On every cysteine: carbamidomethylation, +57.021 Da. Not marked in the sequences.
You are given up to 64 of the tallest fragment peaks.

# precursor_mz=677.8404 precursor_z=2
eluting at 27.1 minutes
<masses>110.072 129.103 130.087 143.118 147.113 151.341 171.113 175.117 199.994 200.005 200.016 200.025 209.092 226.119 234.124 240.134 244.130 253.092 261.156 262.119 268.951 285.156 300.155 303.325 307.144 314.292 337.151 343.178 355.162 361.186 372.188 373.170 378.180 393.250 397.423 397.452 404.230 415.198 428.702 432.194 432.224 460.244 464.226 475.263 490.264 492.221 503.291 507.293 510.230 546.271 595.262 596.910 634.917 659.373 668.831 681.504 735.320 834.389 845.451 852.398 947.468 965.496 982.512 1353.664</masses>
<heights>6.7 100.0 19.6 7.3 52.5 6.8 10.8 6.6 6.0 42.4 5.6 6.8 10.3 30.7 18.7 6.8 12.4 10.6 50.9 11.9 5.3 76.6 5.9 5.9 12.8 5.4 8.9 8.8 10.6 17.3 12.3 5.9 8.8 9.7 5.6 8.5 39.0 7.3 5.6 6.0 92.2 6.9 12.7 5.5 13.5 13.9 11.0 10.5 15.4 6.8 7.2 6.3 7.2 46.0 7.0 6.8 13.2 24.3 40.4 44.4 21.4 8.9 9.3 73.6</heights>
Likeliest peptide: EKDHWGVIENK, 99%
Modifications: none | Molecular formula: C60H91N17O19 | Monoisotopic mass: 1353.6677 Da | Precursor mass error: -1.1 ppm | Share of listed intensity explained: 44% | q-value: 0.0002 | Source protein: NYN domain-containing protein (FUT82_03675, A0A0B7GZI4)
Explained peaks: 129.103: y1-H2O, 147.113: y1, 261.156: y2, 659.373: y6, 852.398: b7, 845.451: y7, 834.389: b7-H2O, 947.468: b8-H2O, 130.087: y1-NH3, 510.230: b4, 492.221: b4-H2O, 735.320: b6-H2O, 244.130: y2-NH3, 372.188: y3-H2O, 355.162: b3-H2O, 982.512: y8, 965.496: b8, 343.178: int WGV, 668.831: precursor-H2O++, 240.134: b2-H2O, 110.072: imm(H), 373.170: b3

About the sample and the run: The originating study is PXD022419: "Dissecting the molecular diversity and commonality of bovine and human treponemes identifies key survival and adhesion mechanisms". Experimental condition: organism: Treponema phagedenis; material: cell pellet. Cleaved with trypsin. MS/MS acquired on Q Exactive.